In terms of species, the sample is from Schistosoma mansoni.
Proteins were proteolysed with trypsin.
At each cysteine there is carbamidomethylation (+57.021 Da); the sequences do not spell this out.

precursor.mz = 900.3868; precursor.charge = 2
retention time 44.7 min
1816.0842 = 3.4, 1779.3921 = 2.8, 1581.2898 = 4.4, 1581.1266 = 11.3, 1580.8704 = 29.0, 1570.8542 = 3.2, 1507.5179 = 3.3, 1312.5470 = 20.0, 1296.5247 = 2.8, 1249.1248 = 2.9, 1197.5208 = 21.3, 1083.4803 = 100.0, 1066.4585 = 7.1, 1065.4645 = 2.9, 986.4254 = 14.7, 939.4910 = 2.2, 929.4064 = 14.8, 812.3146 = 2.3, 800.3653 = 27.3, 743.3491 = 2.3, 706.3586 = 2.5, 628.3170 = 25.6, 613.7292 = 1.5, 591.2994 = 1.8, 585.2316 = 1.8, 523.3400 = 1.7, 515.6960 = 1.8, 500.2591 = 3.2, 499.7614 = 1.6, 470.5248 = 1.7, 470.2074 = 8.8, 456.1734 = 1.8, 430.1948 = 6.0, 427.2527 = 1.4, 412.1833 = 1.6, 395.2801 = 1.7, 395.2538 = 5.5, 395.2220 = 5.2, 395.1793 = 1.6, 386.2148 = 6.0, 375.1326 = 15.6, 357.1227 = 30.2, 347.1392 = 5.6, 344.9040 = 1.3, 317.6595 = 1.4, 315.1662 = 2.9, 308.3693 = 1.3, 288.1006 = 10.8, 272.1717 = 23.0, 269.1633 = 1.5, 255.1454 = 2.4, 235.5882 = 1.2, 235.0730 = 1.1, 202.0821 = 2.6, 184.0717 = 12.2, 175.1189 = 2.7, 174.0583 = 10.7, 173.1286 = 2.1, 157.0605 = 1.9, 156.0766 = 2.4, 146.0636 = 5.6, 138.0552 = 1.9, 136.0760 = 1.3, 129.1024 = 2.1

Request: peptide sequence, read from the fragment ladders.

The precursor's neutral mass is 1798.759 Da, given m/z 900.3868 and charge 2+.

Beginning at water plus a proton (19.018), read the y ions from the C-terminus:
y1 175.1189: +156.1011 = R
y2 272.1717: +97.0528 = P
y3 386.2148: +114.0431 = N
y4 500.2591: +114.0443 = N
y5 628.3170: +128.0579 = Q
y6 743.3491: +115.0321 = D
y7 800.3653: +57.0162 = G
y8 929.4064: +129.0411 = E
y9 986.4254: +57.0190 = G
y10 1083.4803: +97.0549 = P
y11 1197.5208: +114.0405 = N
y12 1312.5470: +115.0262 = D
Remaining mass between the last y ion and MH+: 487.22 = an unread stretch

The b ions, taken from the N-terminus, build up from a proton (1.007):
b1 174.0583: +173.0510 = M with the terminal +42.01
b2 288.1006: +114.0423 = N
b3 375.1326: +87.0320 = S

Between the cleavages of b 375.1326 and y 1312.5470, by the precursor mass: 113.09 = L/I

The matching sequence is [Acetyl]-MNSLDNPGEGDQNNPR, which has a calculated mass of 1798.754 Da. Caveat: nothing in these steps tells L from I.

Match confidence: 0.99
Peak assignments:
a1 146.0636
b1 174.0583
y1 175.1189
internal NS-18 184.0717
internal NS 202.0821
y2-17 255.1454
y2 272.1717
b2 288.1006
internal NSL 315.1662
a3 347.1392
b3-18 357.1227
b3 375.1326
y3 386.2148
internal NSLD 430.1948
internal PGEGD 456.1734
b4-18 470.2074
y4 500.2591
b5-18 585.2316
y5 628.3170
y6 743.3491
y7 800.3653
y8 929.4064
y9 986.4254
y10-18 1065.4645
y10-17 1066.4585
y10 1083.4803
y11 1197.5208
y12 1312.5470